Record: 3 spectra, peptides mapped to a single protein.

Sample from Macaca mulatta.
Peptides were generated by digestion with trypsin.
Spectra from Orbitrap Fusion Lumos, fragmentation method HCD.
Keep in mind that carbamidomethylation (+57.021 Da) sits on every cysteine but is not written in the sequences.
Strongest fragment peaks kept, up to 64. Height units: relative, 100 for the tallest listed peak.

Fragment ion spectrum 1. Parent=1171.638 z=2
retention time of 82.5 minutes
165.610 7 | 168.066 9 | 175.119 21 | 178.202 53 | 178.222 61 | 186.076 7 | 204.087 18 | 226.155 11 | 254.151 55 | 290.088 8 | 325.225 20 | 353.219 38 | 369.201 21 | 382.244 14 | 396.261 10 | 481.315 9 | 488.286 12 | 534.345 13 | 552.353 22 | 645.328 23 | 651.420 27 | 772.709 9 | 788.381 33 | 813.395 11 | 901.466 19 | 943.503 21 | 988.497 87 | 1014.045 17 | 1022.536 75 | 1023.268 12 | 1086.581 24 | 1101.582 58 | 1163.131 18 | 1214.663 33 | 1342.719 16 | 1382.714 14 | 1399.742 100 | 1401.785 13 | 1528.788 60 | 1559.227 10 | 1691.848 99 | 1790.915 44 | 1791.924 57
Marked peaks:
* 1399.742 = y12
* 1691.848 = y14
* 988.497 = y8
* 1022.536 = y18(2+)
* 1528.788 = y13
* 1101.582 = y9
* 1791.924 = y15+i
* 254.151 = PGV internal
* 1790.915 = y15
* 353.219 = PGVV internal
* 788.381 = y6
* 1214.663 = y10
* 651.420 = b7
* 1086.581 = y19(2+)
* 645.328 = PGVVYE internal
* 552.353 = b6
* 369.201 = y3
* 175.119 = y1
* 901.466 = y7
* 1163.131 = precursor-17(2+)
* 1342.719 = y11
* 1382.714 = y12-17
* 382.244 = KPGV internal
* 534.345 = b6-18
* 226.155 = KP internal
* 396.261 = b4
Suggested sequence: GLKPGVVYEGQLISIQQYGHR (prob. 99%)

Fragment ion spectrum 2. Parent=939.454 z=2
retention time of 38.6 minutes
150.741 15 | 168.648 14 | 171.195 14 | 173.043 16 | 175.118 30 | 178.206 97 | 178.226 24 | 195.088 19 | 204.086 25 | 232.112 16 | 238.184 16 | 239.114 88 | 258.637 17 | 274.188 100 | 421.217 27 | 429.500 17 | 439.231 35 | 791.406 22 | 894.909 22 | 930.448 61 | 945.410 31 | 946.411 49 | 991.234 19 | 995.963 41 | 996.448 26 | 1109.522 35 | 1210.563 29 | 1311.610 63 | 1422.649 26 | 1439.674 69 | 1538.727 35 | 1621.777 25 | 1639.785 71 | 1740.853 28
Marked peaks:
* 274.188 = y2
* 239.114 = b2
* 1639.785 = y16
* 1439.674 = y14
* 1311.610 = y13
* 930.448 = precursor-18(2+)
* 1538.727 = y15
* 439.231 = b4
* 1109.522 = y11
* 175.118 = y1
* 1210.563 = y12
* 1740.853 = y17
* 421.217 = b4-18
* 1422.649 = y14-17
* 1621.777 = y16-18
* 791.406 = y7
Suggested sequence: HTTVQTTSSGSGPFTDVR (prob. 99%)

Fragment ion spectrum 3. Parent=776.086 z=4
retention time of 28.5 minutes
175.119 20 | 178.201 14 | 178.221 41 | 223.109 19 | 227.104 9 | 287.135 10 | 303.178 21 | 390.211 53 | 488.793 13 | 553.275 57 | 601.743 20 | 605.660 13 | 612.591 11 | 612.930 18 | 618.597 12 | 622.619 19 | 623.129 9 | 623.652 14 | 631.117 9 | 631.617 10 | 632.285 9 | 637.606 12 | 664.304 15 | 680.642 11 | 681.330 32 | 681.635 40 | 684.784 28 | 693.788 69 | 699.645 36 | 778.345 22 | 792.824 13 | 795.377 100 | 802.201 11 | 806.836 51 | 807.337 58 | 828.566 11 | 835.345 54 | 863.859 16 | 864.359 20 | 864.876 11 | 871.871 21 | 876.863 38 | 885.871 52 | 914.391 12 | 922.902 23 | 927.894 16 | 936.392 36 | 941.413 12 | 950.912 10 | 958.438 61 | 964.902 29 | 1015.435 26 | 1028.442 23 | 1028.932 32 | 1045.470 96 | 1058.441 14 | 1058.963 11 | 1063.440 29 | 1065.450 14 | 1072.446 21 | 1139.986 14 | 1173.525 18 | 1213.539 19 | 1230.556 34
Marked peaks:
* 795.377 = y6
* 1045.470 = y8
* 693.788 = b12(2+)
* 958.438 = y7
* 807.337 = b14(2+)+i
* 553.275 = y4
* 835.345 = b15(2+)
* 390.211 = y3
* 885.871 = b16(2+)
* 806.836 = b14(2+)
* 876.863 = b16-18(2+)
* 936.392 = b17(2+)
* 1230.556 = y10
* 681.330 = y5
* 1028.932 = b19(2+)
* 1063.440 = b20-18(2+)
* 964.902 = b18(2+)
* 684.784 = b12-18(2+)
* 1028.442 = y8-17
* 778.345 = y6-17
* 303.178 = y2
* 1072.446 = b20(2+)
* 601.743 = b10(2+)
* 175.119 = y1
* 1213.539 = y10-17
* 1173.525 = y9
* 664.304 = y5-17
* 941.413 = y7-17
* 287.135 = TGQ internal
* 227.104 = EP internal
Suggested sequence: CDNCRRPGGEPSPEGTTGQSYNQYSQR (prob. 99%)

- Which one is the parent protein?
  Fibronectin (FN1, G7N8U7).